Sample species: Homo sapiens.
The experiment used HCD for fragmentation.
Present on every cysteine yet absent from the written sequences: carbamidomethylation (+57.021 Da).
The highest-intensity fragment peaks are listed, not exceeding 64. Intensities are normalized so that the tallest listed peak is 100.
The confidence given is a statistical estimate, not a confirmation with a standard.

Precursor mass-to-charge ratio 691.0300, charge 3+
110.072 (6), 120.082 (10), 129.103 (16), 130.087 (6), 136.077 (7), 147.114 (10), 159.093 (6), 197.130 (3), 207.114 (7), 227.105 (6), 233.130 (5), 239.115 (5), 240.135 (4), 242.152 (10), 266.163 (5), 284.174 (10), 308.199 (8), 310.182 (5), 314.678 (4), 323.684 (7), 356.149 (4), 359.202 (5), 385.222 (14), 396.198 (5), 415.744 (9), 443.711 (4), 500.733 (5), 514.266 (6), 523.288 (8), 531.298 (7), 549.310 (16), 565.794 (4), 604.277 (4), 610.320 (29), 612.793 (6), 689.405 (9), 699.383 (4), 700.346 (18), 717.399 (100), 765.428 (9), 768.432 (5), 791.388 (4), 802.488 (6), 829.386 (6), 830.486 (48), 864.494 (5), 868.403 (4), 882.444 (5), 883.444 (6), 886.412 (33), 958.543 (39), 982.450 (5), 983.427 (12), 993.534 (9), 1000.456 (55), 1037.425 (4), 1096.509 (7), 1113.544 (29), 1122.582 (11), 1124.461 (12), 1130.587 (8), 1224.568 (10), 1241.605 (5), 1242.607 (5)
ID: PPLPGSPAIQINGEWETHK
Match confidence: 99%
Mods: none
Error: +7.1 ppm
Explained intensity: 74%
Protein: Rho GTPase-activating protein 12 (ARHGAP12, Q8IWW6)
Protein positions: 257-275
Precursor neutral mass: 2070.068 Da
Residues whose order the peaks leave open: P1-L3, P4-S6, P7-A8
Identified fragments:
147.114,y1 +K
284.174,y2 +H
385.222,y3 +T
514.266,y4 +E
700.346,y5 +W
829.386,y6 +E
886.412,y7 +G
443.711,y7++
1000.456,y8 +N
500.733,y8++
1113.544,y9 +I
1241.605,y10 +Q
882.444,y16++
308.199,b3 +PPL
549.310,b6 +PGS
717.399,b8 +PA
830.486,b9 +I
958.543,b10 +Q
129.103,y1-H2O
130.087,y1-NH3
266.163,y2-H2O
868.403,y7-H2O
982.450,y8-H2O
983.427,y8-NH3
1096.509,y9-NH3
1224.568,y10-NH3
612.793,y10-NH3++
531.298,b6-H2O
699.383,b8-H2O
689.405,a8
802.488,a9
239.115,int. TH
242.152,int. IQ
523.288,int. PGSPAI
110.072,immonium H
159.093,immonium W
1242.607,y10 isotope